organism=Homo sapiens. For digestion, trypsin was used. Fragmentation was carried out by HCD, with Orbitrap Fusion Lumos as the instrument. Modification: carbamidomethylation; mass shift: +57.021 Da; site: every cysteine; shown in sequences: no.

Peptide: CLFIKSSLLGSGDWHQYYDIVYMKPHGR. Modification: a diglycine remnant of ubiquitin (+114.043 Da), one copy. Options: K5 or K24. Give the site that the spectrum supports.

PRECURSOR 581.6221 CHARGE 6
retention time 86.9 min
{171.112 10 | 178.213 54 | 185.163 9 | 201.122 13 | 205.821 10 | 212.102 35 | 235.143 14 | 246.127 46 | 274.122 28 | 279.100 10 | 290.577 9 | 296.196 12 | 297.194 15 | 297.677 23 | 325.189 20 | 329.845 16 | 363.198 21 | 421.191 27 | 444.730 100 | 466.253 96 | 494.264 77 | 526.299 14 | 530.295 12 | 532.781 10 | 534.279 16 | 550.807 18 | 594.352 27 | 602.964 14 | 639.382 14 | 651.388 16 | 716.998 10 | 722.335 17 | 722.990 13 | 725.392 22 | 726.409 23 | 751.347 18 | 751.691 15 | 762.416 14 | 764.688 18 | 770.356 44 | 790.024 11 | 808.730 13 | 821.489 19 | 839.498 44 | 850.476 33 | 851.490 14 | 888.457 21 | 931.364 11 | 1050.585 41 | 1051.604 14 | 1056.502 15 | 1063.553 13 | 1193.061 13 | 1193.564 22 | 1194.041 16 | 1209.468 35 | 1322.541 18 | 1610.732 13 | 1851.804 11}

Take y7++ at 444.730, y8++ at 494.264 and y19+++ at 770.356: this evidence fits K5 and not K24. CLFIK(+114.04)SSLLGSGDWHQYYDIVYMKPHGR, with K5 as the site.

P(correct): 0.99
Annotation:
- 444.73: y7++
- 466.25: y4
- 494.26: y8++
- 246.13: a2
- 770.36: y19+++
- 274.12: b2
- 594.35: y5
- 421.19: b3
- 297.68: y5++
- 725.39: y6
- 1193.56: b19++ isotope
- 363.20: y6++
- 888.46: y7
- 751.35: y18+++
- 550.81: y9++
- 722.34: y17+++
- 534.28: b4
- 329.85: y8+++
- 602.96: y14+++
- 201.12: SL internal
- 1193.06: b19++
- 1063.55: b8
- 530.30: IK(+114.04)SS internal
- 279.10: YD internal
- 171.11: LG internal